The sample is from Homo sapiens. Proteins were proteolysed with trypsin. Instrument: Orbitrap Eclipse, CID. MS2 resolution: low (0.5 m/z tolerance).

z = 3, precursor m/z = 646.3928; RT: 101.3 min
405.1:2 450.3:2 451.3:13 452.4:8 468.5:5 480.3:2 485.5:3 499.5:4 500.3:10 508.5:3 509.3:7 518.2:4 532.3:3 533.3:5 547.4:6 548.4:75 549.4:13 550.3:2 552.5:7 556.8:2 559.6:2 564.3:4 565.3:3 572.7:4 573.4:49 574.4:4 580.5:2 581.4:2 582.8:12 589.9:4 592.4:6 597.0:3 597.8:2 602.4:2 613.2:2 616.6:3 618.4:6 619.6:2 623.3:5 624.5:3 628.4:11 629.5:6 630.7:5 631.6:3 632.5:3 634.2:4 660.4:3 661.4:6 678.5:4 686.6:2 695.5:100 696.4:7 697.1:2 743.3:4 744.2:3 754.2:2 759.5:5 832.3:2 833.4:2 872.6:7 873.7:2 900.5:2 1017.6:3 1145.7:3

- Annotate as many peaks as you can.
  y1 +K(tmtpro) at 451.3; y2 +P at 548.4; y3 +L at 661.4; y7²⁺ at 533.3; y8²⁺ +L at 589.9; b3 +(tmtpro)-LLE at 660.4; b4 +V at 759.5; b5 +L at 872.6; b8 +SGE at 1145.7; b8²⁺ at 573.4; b10²⁺ +ML at 695.5; a3 at 632.5; y2 isotope at 549.4; b5 isotope at 873.7

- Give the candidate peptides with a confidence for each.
  (tmtpro)-LLEVLSGEMLPK(tmtpro) - secure

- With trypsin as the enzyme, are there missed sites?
  No.

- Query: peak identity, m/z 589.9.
  At m/z 589.9: y8²⁺, corresponding to the last 8 residues (LSGEMLPK), charge 2+.

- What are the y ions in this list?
  y1, y2, y3, y7 and y8.

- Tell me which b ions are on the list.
  b3, b4, b5, b8 and b10.